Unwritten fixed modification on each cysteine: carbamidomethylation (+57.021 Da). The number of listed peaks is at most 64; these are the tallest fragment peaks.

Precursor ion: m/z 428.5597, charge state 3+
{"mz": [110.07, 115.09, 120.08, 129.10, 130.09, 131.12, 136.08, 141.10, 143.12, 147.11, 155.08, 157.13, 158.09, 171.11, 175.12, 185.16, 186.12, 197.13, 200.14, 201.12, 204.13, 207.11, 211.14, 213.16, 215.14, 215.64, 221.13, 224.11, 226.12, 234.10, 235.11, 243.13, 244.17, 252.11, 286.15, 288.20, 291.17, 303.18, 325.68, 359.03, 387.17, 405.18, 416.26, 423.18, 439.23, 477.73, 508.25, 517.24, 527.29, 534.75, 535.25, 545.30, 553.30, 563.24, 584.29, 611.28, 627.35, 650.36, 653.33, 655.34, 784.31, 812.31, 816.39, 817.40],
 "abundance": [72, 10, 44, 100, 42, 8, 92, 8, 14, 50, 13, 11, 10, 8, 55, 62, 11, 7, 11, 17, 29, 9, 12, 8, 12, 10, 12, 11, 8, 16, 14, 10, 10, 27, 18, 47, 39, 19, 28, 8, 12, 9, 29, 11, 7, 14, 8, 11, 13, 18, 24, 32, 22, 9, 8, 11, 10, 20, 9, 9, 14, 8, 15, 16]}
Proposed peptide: DFKGSVPGYSVK (prob. 0.90)
Modified residues: none; Formula: C59H90N14O18; Calculated monoisotopic mass: 1282.6558 Da; Mass error: +1.2 ppm; Intensity explained: 34%; Bond coverage: 4 of 11; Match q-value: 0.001; Organism: Brachypodium distachyon; Neutral mass: 1282.657 Da
Peaks accounted for:
147.11,y1+
553.30,y5+
650.36,y6+
325.68,y6++
535.25,b5+
129.10,y1-H2O+
130.09,y1-NH3+
517.24,b5-H2O+
235.11,a2+
405.18,internal PGYS
120.08,imm(F)
136.08,imm(Y)

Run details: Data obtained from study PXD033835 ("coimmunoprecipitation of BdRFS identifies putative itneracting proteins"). The sample is from Brachypodium distachyon. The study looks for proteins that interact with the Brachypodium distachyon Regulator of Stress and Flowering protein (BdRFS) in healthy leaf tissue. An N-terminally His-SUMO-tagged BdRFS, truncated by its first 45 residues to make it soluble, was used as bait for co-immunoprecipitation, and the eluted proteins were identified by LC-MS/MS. Sample conditions: material: leaf; health: healthy; extract: co-immunoprecipitation eluate, in-gel trypsin digest. The protein sample was treated with trypsin for digestion. Instrument: Q Exactive HF, HCD.